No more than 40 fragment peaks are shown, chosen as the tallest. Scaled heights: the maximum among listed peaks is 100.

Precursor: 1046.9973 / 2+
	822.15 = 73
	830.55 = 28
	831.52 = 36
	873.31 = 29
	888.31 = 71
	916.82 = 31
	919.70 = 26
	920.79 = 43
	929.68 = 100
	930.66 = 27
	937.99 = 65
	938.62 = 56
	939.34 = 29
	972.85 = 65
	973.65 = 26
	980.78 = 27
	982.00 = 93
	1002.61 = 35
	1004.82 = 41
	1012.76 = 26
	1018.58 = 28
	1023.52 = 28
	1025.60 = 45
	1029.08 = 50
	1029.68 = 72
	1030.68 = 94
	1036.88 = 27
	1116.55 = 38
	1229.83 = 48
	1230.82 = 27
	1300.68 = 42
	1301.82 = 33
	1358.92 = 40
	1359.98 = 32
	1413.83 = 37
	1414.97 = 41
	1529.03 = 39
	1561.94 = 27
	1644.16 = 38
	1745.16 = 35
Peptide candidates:
1. [Carbamidomethyl]-YKAISDELDHALNDMTSI	outside chance
2. YK[Carbamidomethyl]AISDELDHALNDMTSI	outside chance
Localization is not certain.
Precursor neutral mass: 2091.980 Da
Identified fragments for the leading candidate: 822.15 [b14++], 873.31 [y16++], 1116.55 [y10], 1229.83 [y11], 1230.82 [y11 M+1], 1300.68 [b11], 1301.82 [b11 M+1], 1358.92 [y12], 1359.98 [y12 M+1], 1413.83 [b12], 1745.16 [y16]

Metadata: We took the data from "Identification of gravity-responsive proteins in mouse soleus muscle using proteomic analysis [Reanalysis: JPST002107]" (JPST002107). The biological material was derived from Mus musculus. Sample details: strain: C57BL/6J; material: soleus muscle; treatment: hypergravity. The protease here was trypsin. The peptides were measured on LTQ Orbitrap Elite. The fragment scans are low resolution (about ±0.5 m/z).